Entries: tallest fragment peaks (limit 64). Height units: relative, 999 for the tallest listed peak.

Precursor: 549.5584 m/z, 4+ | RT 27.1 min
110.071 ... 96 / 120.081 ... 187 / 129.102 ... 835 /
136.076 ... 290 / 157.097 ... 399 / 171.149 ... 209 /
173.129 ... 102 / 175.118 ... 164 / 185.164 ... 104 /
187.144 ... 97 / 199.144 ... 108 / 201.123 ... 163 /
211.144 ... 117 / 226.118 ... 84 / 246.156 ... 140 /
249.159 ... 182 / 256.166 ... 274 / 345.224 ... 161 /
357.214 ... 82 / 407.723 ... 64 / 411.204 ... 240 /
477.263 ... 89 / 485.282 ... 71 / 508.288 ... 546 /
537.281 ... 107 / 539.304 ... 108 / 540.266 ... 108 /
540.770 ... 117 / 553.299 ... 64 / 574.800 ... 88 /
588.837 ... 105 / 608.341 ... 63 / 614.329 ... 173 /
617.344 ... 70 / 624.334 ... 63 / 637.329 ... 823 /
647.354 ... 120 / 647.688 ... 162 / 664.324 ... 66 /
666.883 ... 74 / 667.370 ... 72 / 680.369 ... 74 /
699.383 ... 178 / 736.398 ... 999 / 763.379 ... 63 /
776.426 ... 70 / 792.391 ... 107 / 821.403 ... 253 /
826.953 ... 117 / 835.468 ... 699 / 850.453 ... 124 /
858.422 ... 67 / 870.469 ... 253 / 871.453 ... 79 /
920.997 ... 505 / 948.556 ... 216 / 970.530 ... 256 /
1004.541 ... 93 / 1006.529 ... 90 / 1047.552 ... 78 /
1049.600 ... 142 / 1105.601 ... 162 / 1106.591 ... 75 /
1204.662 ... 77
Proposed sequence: VGVVTSTKMDKTIVVEYVAR (99%)
Elemental formula: C97H167N25O30S
Calculated mass: 2194.2031 Da
Error: +0.6 ppm
Intensity explained: 70%
Backbone bonds with an ion: 16 of 19
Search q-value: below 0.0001
Protein: Small ribosomal subunit protein uS17 (rpsQ, B2UMT0)
Residues: 18-37
Precursor neutral mass: 2194.204 Da
Order taken from the database: K8-K11
Ions assigned:
a2: 129.102
Y immonium: 136.076
b2: 157.097
internal-VV-CO: 171.149
internal-VT-CO: 173.129
y1: 175.118
internal-VV: 199.144
internal-VT: 201.123
y2: 246.156
b3: 256.166
y3: 345.224
internal-GVVT: 357.214
y4: 508.288
y16 3+: 614.329
b12 2+: 624.334
y5: 637.329
y17 3+: 647.354
y17 3+ isotope: 647.688
y18 3+: 680.369
y19 3+: 699.383
y6: 736.398
y13 2+: 776.426
y14 2+: 826.953
y7: 835.468
y15 2+: 870.469
y16 2+: 920.997
y8: 948.556
y17 2+: 970.530
y9: 1049.600

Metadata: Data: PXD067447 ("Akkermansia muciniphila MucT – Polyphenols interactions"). The material is from Akkermansia muciniphila ATCC BAA-835. Sample details: strain: MucT (ATCC BAA-835); material: cells; medium: basal medium; treatment: vehicle control; time: 21 h. Proteolysis: trypsin. The instrument in this experiment was Orbitrap Exploris 480; ions were fragmented by HCD.